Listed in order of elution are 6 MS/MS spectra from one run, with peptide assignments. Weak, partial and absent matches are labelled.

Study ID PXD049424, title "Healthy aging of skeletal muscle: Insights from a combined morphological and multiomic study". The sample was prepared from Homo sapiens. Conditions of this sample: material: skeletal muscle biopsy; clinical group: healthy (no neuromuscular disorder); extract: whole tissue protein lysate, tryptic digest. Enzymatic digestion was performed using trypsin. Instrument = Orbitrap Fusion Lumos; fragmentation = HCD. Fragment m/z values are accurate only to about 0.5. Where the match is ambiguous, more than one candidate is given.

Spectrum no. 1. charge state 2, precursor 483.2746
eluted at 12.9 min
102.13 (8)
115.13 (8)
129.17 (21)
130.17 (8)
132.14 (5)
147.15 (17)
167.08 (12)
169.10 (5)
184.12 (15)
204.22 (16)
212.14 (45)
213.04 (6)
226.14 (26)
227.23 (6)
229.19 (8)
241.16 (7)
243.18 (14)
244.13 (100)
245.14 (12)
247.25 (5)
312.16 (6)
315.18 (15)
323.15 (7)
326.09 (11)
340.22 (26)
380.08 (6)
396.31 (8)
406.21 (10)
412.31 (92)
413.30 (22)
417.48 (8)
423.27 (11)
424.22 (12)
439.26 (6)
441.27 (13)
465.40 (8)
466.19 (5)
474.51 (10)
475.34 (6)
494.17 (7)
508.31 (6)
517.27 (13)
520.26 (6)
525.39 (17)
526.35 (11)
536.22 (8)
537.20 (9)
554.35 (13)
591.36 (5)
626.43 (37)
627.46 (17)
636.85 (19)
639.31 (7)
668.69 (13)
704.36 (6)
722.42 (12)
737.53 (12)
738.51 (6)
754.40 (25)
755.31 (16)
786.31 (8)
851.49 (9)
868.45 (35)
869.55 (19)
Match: PNQTLPAPK
Chance of being right: 99%
Mods: none
Explained intensity: 67%
Cleavages seen: 8 of 8
From protein: Myotilin (MYOT, Q9UBF9)
Peak labels:
- 244.13: y2
- 412.31: y4
- 212.14: b2
- 626.43: y6
- 868.45: y8
- 226.14: y2-H2O
- 340.22: b3
- 754.40: y7
- 413.30: y4 13C
- 129.17: y1-H2O
- 869.55: y8 13C
- 147.15: y1
- 525.39: y5
- 627.46: y6 13C
- 184.12: a2
- 315.18: y3
- 441.27: b4
- 554.35: b5
- 424.22: b4-NH3
- 722.42: b7
- 423.27: b4-H2O
- 474.51: p-H2O 2+
- 851.49: y8-NH3
- 536.22: b5-H2O
- 323.15: b3-NH3
- 704.36: b7-H2O
- 312.16: a3
- 508.31: y5-NH3

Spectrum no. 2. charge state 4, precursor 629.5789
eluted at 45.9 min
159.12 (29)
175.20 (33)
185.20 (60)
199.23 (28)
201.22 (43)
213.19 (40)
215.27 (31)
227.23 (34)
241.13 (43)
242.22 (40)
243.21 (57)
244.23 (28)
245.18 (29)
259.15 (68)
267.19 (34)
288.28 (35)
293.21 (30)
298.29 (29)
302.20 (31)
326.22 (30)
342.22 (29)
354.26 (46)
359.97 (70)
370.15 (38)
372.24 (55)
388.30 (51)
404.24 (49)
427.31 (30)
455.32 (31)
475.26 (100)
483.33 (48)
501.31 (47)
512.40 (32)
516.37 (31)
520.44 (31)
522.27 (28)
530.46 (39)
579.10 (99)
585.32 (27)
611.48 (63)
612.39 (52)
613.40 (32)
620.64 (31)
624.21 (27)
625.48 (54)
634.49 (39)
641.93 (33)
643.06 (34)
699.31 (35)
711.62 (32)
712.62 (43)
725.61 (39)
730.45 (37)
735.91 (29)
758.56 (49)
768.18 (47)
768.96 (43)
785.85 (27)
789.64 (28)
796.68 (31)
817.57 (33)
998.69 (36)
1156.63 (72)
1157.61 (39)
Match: KYEVLALLYHEPPEDDKASQR[+14.0157]
Chance of being right: 50%
Alternatives: KYEVLALLYHEPPEDDK[+14.0157]ASQR (confidence 15%); anything else (confidence 35%)
Peak labels under the best match:
- 475.26: y4
- 579.10: y10 2+
- 1156.63: y10
- 625.48: p-H2O 4+
- 404.24: y3
- 1157.61: y10 13C
- 998.69: y17 2+
- 699.31: y18 3+
- 817.57: b7
- 520.44: b4
- 796.68: y20 3+
- 159.12: y2 2+
- 789.64: a7
- 585.32: y5-H2O

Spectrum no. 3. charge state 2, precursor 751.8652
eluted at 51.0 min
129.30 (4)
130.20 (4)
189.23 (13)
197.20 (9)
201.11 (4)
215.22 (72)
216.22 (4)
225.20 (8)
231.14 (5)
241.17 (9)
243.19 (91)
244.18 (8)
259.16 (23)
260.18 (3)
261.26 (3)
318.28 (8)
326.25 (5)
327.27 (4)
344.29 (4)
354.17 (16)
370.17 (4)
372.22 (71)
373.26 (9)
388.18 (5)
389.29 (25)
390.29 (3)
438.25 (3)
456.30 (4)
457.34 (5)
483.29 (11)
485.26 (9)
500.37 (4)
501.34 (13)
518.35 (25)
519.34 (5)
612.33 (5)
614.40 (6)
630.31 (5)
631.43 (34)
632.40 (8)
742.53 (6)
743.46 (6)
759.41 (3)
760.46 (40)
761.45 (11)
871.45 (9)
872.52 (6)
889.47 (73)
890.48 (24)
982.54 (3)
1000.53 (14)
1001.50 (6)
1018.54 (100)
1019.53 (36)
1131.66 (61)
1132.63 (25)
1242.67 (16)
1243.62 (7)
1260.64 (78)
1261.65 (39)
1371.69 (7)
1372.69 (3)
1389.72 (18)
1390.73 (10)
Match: IEELEEEIEAER[+14.0157]
Chance of being right: 45%
Alternatives: IEELEEELEAER[+14.0157] (confidence 45%); anything else (confidence 10%)
Peak labels under the best match:
- 1018.54: y8
- 243.19: b2
- 1260.64: y10
- 889.47: y7
- 215.22: a2
- 372.22: b3
- 1131.66: y9
- 760.46: y6
- 1261.65: y10 13C
- 1019.53: y8 13C
- 631.43: y5
- 389.29: y3
- 518.35: y4
- 1132.63: y9 13C
- 890.48: y7 13C
- 1389.72: y11
- 354.17: b3-H2O
- 1242.67: y10-H2O
- 1000.53: y8-H2O
- 189.23: y1
- 501.34: y4-NH3
- 761.45: y6 13C
- 1390.73: y11 13C
- 871.45: y7-H2O
- 485.26: b4
- 373.26: b3 13C
- 632.40: y5 13C
- 318.28: y2
- 225.20: b2-H2O
- 1371.69: y11-H2O
- 742.53: y6-H2O
- 457.34: a4
- 519.34: y4 13C
- 344.29: a3
- 500.37: y4-H2O
- 390.29: y3 13C

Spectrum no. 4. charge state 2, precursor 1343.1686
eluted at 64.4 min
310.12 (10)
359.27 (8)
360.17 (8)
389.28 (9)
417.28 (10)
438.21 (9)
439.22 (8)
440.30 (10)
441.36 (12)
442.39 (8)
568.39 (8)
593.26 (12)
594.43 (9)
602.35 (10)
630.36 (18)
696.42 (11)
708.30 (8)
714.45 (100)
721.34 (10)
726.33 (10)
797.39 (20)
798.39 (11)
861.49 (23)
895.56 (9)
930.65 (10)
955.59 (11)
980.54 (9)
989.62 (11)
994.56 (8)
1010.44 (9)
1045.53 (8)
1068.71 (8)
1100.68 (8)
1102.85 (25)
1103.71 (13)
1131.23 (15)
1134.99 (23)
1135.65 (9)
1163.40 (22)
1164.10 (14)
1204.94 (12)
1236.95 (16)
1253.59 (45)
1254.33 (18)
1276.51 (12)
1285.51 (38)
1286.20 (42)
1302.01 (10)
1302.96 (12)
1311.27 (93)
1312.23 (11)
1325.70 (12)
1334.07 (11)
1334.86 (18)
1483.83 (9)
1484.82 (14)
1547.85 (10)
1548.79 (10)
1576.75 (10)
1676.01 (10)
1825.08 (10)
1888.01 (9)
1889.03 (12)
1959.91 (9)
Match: DPFGPPDAPDKPIVEDVTSNSM[+15.9949]LVK via the M+1 peak
Chance of being right: 90%
Alternatives: DPFGPPDAPDKPIVEDVTSN[+0.9840]SM[+15.9949]LVK (confidence 5%)
Mods: oxidation on M22
Explained intensity: 25%
Cleavages seen: 11 of 24
From protein: Titin (TTN, Q8WZ42)
Peak labels under the best match:
- 1285.51: y24 2+
- 1163.40: y22 2+ or b22 2+
- 797.39: b8
- 1236.95: y23 2+
- 1889.03: y17 13C
- 593.26: y5 or b6-H2O
- 989.62: b19 2+
- 798.39: b8 13C
- 1547.85: y14
- 1548.79: y14 13C
- 417.28: b4
- 726.33: b7
- 1676.01: y15
- 389.28: a4
- 1959.91: b19-H2O
- 1888.01: y17
- 895.56: y8
- 359.27: y3
- 994.56: y9
- 708.30: b7-H2O

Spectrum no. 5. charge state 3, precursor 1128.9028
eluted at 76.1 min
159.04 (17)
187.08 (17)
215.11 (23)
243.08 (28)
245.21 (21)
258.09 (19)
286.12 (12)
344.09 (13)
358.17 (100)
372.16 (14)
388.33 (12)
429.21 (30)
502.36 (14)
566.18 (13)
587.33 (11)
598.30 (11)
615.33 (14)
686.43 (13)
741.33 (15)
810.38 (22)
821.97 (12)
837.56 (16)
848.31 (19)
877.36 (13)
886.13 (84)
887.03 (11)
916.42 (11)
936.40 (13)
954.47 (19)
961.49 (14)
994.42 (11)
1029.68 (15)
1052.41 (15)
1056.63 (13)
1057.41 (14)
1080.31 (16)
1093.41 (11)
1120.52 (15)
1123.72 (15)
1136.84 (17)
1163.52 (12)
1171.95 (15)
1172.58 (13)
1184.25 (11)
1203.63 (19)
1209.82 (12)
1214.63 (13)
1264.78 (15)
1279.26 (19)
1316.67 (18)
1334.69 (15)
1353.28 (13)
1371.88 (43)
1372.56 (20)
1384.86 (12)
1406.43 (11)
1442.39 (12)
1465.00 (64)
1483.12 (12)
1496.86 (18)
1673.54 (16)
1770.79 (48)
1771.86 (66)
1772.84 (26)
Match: IEDVWGENVALTWTPPKDD[-18.0106]GNAAITGYTIQK
Chance of being right: 45%
Alternatives: IEDVWGENVALTWTPPKD[-18.0106]DGNAAITGYTIQK (confidence 40%); anything else (confidence 15%)
From protein: Myosin-binding protein C, slow-type (MYBPC1, Q00872)
Peak labels under the best match:
- 358.17: b3
- 886.13: y17 2+
- 1465.00: y27 2+
- 1770.79: y17
- 1371.88: y26 2+
- 429.21: a4
- 243.08: b2
- 215.11: a2
- 810.38: y7
- 245.21: y4 2+
- 258.09: y2-NH3
- 1316.67: y13-NH3
- 159.04: immonium W
- 1136.84: y21 2+
- 1080.31: y20 2+
- 837.56: y16 2+
- 1171.95: y22 2+
- 1029.68: y19 2+
- 615.33: a5
- 936.40: y18 2+
- 388.33: y3
- 994.42: y9

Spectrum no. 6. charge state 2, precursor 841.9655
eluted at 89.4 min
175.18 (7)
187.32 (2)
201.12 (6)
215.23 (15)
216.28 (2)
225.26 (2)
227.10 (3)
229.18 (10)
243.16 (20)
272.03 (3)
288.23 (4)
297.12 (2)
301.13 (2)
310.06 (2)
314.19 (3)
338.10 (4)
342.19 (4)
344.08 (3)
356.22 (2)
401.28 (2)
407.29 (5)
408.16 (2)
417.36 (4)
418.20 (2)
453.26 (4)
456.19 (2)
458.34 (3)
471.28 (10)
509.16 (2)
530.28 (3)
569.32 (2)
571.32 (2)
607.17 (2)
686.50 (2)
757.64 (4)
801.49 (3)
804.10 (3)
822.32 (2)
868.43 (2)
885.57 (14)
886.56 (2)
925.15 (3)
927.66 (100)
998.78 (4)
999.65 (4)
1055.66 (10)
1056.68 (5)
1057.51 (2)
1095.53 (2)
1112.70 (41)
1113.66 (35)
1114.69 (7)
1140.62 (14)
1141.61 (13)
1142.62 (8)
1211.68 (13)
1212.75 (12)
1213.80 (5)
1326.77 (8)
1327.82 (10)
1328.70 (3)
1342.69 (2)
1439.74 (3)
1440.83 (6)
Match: EIIDVGGIQ[+0.9840]NLIELR
Chance of being right: 45%
Alternatives: EIIDVGGIQN[+0.9840]LIELR (confidence 10%); EIIDVGGIQNLIELR via the M+1 peak (confidence 10%); anything else (confidence 35%)
Peak labels under the best match:
- 1113.66: y10
- 243.16: b2
- 215.23: a2
- 1212.75: y11
- 1327.82: y12
- 471.28: b4
- 1114.69: y10 13C
- 175.18: y1
- 1440.83: y13
- 1213.80: y11 13C
- 453.26: b4-H2O
- 417.36: y3
- 999.65: y8
- 288.23: y2
- 757.64: y6
- 1328.70: y12 13C
- 530.28: y4
- 356.22: b3
- 225.26: b2-H2O